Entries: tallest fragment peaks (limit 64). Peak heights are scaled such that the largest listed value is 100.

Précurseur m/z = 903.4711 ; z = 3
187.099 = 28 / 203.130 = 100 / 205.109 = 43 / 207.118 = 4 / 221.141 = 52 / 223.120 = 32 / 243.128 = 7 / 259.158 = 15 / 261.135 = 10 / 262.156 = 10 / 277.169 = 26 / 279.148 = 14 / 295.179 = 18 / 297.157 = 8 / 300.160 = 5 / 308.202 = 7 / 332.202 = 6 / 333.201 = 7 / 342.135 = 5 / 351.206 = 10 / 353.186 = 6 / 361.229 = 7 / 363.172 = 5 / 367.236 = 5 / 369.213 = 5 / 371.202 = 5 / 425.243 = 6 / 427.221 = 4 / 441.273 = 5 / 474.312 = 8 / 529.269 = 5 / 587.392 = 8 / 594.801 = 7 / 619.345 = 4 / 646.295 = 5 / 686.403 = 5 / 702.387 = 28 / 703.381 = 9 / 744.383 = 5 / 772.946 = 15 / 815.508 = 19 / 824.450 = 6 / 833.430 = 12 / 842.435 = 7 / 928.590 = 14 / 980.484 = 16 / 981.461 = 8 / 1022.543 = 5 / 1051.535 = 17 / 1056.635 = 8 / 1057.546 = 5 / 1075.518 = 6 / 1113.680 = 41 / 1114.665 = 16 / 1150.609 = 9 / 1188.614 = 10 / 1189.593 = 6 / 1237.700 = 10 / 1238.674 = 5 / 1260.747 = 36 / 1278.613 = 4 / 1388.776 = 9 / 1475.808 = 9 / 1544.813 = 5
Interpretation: TGC[Carbamidomethyl]VDLTITNLLEGAVAFMPEDITK
Confidence: possible, 60%
Other candidates: something unlisted, possible, 40%
Neutral mass: 2707.391 Da
Interpreted peaks: y8 = 980.484, b6 = 646.295, b10 = 1075.518, b11 +L = 1188.614

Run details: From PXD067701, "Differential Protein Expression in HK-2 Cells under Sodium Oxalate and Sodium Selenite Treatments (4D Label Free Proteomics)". Sample source (organism): Homo sapiens. Sample details: strain: HK-2; material: cells; treatment: sodium oxalate. The protein sample was treated with trypsin for digestion. Acquisition: HCD on Q Exactive.